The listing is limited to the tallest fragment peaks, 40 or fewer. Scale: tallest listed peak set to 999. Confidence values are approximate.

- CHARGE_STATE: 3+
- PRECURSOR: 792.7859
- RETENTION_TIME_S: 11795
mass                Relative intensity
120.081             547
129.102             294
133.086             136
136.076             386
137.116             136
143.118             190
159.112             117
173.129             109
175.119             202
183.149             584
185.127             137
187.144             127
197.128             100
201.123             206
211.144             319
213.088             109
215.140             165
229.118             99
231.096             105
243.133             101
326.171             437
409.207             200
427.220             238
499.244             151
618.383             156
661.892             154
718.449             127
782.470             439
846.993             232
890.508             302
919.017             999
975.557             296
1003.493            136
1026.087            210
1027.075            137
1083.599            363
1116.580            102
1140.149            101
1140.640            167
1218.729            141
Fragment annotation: 175.119 = y1 +R, 618.383 = y12²⁺, 661.892 = y13²⁺ +S, 782.470 = y16²⁺ +GAL, 846.993 = y17²⁺ +E, 890.508 = y18²⁺ +S, 919.017 = y19²⁺ +G, 975.557 = y20²⁺ +L, 1026.087 = y21²⁺ +T, 1083.599 = y22²⁺ +D, 1140.149 = y23²⁺ +L, 211.144 = b2 +PL, 326.171 = b3 +D, 427.220 = b4 +T, 1218.729 = y12-NH3, 409.207 = b4-H2O, 183.149 = a2, 173.129 = int LS-CO, 185.127 = int AL, 187.144 = int TL-CO, 197.128 = int TL-H2O, 201.123 = int LS, 215.140 = int TL, 229.118 = int LD
Call: PLDTLGSEGALSPGGVASLLRLPR [99%]
Modified residues: none; Formula: C104H178N30O33; Theoretical neutral mass: 2375.3173 Da; Explained intensity: 68%; Residues the ladder does not order: G9-L11, P13-P23

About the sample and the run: Sample species: Homo sapiens. Experimental condition: material: breast tumour tissue (FFPE) spiked with super-SILAC mix. Fragment ions were generated by HCD.